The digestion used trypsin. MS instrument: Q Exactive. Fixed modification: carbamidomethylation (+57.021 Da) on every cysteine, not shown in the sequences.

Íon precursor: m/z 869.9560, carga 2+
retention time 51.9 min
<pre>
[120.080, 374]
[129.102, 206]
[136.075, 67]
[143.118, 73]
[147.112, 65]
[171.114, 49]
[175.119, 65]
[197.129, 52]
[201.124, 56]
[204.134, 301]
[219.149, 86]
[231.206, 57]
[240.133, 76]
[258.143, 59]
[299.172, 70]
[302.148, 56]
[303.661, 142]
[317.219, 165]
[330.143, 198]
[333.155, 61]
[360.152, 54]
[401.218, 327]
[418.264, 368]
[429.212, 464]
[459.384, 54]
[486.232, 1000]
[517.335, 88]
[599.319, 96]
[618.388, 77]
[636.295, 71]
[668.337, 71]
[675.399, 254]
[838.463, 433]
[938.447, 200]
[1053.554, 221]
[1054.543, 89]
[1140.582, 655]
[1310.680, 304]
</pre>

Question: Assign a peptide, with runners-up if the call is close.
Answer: (-17.03)-QAFVGLSSQYGTVTLGK - confident

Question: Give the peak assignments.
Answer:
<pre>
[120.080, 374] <imm. F>
[129.102, 206] <y1-H2O>
[136.075, 67] <imm. Y>
[143.118, 73] <internal GL-CO>
[147.112, 65] <y1>
[171.114, 49] <internal GL>
[175.119, 65] <unknown>
[197.129, 52] <unknown>
[201.124, 56] <internal LS>
[204.134, 301] <y2>
[219.149, 86] <unknown>
[231.206, 57] <unknown>
[240.133, 76] <internal GLS-H2O>
[258.143, 59] <internal GLS>
[299.172, 70] <unknown>
[302.148, 56] <a3>
[303.661, 142] <unknown>
[317.219, 165] <y3>
[330.143, 198] <b3>
[333.155, 61] <unknown>
[360.152, 54] <unknown>
[401.218, 327] <a4>
[418.264, 368] <y4>
[429.212, 464] <b4>
[459.384, 54] <unknown>
[486.232, 1000] <b5>
[517.335, 88] <y5>
[599.319, 96] <b6>
[618.388, 77] <y6>
[636.295, 71] <unknown>
[668.337, 71] <b7-H2O>
[675.399, 254] <y7>
[838.463, 433] <y8>
[938.447, 200] <unknown>
[1053.554, 221] <y10>
[1054.543, 89] <unknown>
[1140.582, 655] <y11>
[1310.680, 304] <y13>
</pre>

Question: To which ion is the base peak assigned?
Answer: The ion b5 accounts for m/z 486.232: the first 5 residues (QAFVG), charge 1+.

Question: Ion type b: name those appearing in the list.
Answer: b3, b4, b5 and b6.

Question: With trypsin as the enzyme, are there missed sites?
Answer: No.